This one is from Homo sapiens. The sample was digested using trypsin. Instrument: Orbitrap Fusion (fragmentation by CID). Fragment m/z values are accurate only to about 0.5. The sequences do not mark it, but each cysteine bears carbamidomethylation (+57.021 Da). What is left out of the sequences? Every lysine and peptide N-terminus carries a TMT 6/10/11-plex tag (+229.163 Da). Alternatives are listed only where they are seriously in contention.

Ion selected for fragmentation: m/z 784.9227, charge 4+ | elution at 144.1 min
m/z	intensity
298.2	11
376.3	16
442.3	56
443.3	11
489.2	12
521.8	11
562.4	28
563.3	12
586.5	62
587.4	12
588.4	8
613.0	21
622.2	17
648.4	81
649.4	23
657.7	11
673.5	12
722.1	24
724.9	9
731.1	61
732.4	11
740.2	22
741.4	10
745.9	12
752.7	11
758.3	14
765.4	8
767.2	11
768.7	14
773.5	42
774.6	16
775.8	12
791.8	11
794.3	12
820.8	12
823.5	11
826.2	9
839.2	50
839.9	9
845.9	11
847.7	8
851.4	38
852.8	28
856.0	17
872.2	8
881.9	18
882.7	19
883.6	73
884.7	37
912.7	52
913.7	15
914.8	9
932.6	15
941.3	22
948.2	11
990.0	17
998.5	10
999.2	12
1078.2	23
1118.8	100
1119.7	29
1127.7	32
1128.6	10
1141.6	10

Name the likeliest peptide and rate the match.
SDVEIPATVTAFSFEDDTVPLSPLK
Chance of being right: 0.99

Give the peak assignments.
ion	m/z
y1+	376.3
y2+	489.2
y3+	586.5
y4+	673.5
y6+	883.6
y6++	442.3
y13++	839.2
y15++	948.2
y16++	998.5
b5+	773.5
b9+	1141.6
b12++	731.1
b18++	1078.2
b19++	1127.7
b19-H2O++	1118.8
y10++ or b11++	657.7
y11++ or b12-H2O++	722.1
y14++ or b15++	912.7
y3+ isotope	587.4
y6+ isotope	884.7

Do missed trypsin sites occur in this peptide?
None present.

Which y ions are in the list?
y1, y2, y3, y4, y6, y13, y15 and y16.

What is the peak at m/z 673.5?
The ion observed at m/z 673.5 is y4+. It represents the last 4 residues (SPLK), charge 1+.

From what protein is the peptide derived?
Gamma-adducin (ADD3, Q9UEY8), residues 402 to 426.